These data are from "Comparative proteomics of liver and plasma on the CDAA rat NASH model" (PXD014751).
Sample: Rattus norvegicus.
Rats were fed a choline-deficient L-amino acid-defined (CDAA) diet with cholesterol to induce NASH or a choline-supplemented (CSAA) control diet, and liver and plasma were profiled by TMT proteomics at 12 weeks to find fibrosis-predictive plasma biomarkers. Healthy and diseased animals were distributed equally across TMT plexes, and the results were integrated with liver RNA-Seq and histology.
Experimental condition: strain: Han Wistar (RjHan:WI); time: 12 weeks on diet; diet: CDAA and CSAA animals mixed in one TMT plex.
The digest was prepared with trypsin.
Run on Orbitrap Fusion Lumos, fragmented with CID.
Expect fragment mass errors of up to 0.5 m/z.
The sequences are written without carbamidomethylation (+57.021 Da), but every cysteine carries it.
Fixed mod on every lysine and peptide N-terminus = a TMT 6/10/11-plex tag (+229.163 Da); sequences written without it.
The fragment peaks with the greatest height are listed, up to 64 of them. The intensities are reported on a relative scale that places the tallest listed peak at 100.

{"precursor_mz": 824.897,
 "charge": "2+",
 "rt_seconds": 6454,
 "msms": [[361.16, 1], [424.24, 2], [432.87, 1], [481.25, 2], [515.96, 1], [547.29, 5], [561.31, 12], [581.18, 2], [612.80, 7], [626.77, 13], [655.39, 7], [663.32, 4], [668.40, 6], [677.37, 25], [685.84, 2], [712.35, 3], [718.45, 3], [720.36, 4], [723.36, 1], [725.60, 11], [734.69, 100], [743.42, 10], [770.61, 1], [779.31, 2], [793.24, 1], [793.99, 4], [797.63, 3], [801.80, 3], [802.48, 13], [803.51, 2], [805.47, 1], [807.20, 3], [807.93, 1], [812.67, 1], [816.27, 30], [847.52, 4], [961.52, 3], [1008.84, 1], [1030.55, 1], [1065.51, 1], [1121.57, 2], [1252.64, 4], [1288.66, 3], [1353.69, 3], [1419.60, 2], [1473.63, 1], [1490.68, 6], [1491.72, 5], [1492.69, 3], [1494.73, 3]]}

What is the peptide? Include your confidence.
MKENCMTNY 0.99

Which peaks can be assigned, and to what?
561.31 = b5++, 626.77 = b6++, 677.37 = b7++, 718.45 = b2, 725.60 = b8-H2O++, 734.69 = b8++, 802.48 = y6, 803.51 = y6 13C, 847.52 = b3, 961.52 = b4, 1121.57 = b5, 1252.64 = b6, 1288.66 = y8, 1353.69 = b7

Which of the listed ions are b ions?
b2, b3, b4, b5, b6, b7 and b8.

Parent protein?
Sulfotransferase 1A1 (Sult1a1, P17988), residues 228 to 236.